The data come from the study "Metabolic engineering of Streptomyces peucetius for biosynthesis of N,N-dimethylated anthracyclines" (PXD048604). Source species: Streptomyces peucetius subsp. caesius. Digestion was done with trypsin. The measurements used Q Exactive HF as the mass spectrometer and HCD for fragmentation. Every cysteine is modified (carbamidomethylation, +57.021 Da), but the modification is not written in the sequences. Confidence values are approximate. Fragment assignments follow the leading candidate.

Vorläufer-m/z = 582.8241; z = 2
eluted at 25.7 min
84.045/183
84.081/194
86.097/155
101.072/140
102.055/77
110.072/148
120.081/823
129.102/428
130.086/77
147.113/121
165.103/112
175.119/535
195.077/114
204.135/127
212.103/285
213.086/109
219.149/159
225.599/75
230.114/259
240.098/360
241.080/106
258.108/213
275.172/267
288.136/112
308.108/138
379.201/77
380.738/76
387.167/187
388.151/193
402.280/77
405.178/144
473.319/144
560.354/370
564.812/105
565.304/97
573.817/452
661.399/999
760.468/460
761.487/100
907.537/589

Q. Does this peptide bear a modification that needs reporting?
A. No modification to report.

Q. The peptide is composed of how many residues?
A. It has 10 residues.

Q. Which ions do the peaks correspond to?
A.
| m/z | ion |
|---|---|
| 175.119 | y1 |
| 402.280 | y3 |
| 473.319 | y4 |
| 560.354 | y5 |
| 661.399 | y6 |
| 760.468 | y7 |
| 380.738 | y7^2 |
| 907.537 | y8 |
| 258.108 | b2 |
| 405.178 | b3 |
| 240.098 | b2-H2O |
| 241.080 | b2-NH3 |
| 387.167 | b3-H2O |
| 388.151 | b3-NH3 |
| 101.072 | a1 |
| 230.114 | a2 |
| 573.817 | precursor-H2O^2 |
| 84.045 | immonium E-H2O |
| 84.081 | immonium K-NH3 |
| 102.055 | immonium E |
| 120.081 | immonium F |

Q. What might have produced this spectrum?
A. QEFVTSAVKR
Probability correct: 99%

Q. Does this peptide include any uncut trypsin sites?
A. Cleavage did not occur after K9; the total is 1.

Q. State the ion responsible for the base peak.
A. The peak at m/z 661.399 belongs to y6, i.e. the last 6 residues (TSAVKR), charge 1+.

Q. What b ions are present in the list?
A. b2 and b3.

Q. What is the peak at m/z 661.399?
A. For m/z 661.399, the assignment is y6: the last 6 residues (TSAVKR), charge 1+.